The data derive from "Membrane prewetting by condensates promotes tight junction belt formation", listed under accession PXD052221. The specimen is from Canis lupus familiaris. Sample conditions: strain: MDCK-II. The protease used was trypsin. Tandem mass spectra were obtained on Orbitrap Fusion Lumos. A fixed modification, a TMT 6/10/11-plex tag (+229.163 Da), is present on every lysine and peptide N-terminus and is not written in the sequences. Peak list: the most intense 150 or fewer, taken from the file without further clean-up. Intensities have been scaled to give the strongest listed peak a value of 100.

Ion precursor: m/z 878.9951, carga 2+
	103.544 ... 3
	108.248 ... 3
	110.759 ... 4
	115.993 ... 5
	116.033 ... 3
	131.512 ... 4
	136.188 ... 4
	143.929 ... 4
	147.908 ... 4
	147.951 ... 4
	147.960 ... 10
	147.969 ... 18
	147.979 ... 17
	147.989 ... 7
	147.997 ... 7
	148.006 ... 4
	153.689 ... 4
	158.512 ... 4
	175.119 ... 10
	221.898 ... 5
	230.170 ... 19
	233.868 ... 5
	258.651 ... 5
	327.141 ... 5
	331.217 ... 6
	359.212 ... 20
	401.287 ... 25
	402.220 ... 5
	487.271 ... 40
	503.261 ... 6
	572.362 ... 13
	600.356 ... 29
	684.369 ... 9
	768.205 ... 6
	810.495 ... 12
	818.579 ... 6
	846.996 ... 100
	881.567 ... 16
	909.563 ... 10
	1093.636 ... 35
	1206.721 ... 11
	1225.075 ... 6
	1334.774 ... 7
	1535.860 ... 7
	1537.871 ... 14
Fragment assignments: 175.119: y1; 230.170: tag ion; 331.217: a1; 359.212: b1; 401.287: y3; 487.271: b2; 572.362: a3; 600.356: b3; 684.369: y6-NH3; 810.495: b5; 846.996: prec-CH4SO++; 881.567: a6; 909.563: b6; 1093.636: y10-CH4SO; 1206.721: y11-CH4SO; 1334.774: y12-CH4SO
Peptide call: EQLPLVM(+15.99)QGDLIR (confident)
Modifications: oxidation on M7; Calculated mass: 1755.9756 Da; Precursor mass error: +0.0 ppm; Intensity explained: 67%; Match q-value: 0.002; Observed mass: 1755.976 Da; Stretches of unproven order: P4-L5, M7-D10